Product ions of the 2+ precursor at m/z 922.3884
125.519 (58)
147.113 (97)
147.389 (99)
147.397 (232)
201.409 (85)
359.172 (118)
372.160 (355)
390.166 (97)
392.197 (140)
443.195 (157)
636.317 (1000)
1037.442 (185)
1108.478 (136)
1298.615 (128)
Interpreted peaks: 147.113 y1 | 392.197 y3 | 636.317 y5 | 1037.442 y9 | 1108.478 y10 | 390.166 b3 | 372.160 b3-H2O | 443.195 b4-H2O | 359.172 PFN internal
Possible identities:
* ELM(+15.99)AM(+15.99)QAGNDDPFNMK - 0.90
Theoretical neutral mass: 1842.7587 Da
Intensity explained: 79%
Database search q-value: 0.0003
Neutral mass: 1842.762 Da

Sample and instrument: The study covers Spodoptera frugiperda and Trichoplusia ni. Experimental condition: strain: High Five; material: cells; extract: tryptic peptides, high pH reversed-phase prefractionated; method: MaxQuant Andromeda peak list, HCD FTMS. Proteolytic enzyme: trypsin. Fragments with a clear isotope pattern were recalculated as singly charged ions.